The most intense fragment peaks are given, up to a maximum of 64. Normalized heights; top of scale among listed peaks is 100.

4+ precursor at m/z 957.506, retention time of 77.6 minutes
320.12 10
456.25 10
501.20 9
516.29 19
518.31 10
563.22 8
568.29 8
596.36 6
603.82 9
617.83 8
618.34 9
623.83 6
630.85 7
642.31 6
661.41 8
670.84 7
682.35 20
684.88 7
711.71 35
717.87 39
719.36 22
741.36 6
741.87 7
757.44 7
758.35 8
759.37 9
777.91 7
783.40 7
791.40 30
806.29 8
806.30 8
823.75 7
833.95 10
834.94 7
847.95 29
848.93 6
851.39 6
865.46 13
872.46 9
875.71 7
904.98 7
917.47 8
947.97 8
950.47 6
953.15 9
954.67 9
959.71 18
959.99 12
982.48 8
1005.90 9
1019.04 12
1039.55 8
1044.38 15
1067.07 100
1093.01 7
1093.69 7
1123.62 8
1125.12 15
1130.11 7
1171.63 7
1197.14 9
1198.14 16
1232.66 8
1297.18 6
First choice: TKGGM(ox)IVDVFGIEAFLPGSQIDVKPIRDYDVFVGK - about even, 60%
Identified fragments:
1067.07,y19^2
711.71,y19^3
1123.62,y20^2
1197.14,y21^2
1232.66,y22^2
1297.18,y23^2
917.47,b9
617.83,b12^2
682.35,b13^2
717.87,b14^2
791.40,b15^2
847.95,b16^2
959.99,b19-NH3^2

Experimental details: Proteolytic enzyme: trypsin. The mass spectrometer was timsTOF Pro.